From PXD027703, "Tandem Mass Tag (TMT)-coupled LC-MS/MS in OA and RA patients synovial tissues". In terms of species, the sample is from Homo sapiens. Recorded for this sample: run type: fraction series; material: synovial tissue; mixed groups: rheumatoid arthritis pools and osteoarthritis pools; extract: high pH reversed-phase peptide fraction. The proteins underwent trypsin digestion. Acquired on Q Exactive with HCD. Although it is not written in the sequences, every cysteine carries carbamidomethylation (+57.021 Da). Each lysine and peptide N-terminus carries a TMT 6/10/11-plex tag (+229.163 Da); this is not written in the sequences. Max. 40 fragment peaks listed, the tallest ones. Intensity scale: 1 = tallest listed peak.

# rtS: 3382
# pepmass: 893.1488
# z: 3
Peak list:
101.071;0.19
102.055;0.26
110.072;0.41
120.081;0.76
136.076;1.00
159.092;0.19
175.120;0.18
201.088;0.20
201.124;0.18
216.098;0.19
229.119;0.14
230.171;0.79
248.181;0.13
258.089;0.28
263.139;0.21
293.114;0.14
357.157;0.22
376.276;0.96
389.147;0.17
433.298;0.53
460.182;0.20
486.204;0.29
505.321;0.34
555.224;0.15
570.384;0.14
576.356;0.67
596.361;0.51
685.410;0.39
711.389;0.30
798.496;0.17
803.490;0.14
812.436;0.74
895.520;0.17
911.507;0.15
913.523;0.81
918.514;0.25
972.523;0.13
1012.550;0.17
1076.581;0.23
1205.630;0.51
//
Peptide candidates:
* NLLDLDYELAEQLDNIAEK (almost certain)
PTMs: only the fixed ones
Share of listed intensity explained: 57%
Cleavages seen: 11 of 18
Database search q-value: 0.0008
Protein match: Collagen alpha-3(VI) chain (COL6A3, P12111)
Residues: 2009-2027
Organism: Homo sapiens
Observed mass: 2676.425 Da
Termini: one end was not made by the enzyme
Order taken from the database: N1-L3, L9-L13, N15-I16
Fragment annotation: {"y1": 376.28, "y2": 505.32, "y3": 576.36, "y5": 803.49, "y6": 918.51, "b3": 570.38, "b4": 685.41, "b5": 798.50, "b6": 913.52, "b7": 1076.58, "b8": 1205.63, "b6-H2O": 895.52, "internal-AE": 201.09, "internal-LD-CO": 201.12, "internal-LD": 229.12, "internal-YE": 293.11, "Imm-Q": 101.07, "Imm-E": 102.06, "Imm-Y": 136.08, "whole tag": 230.17}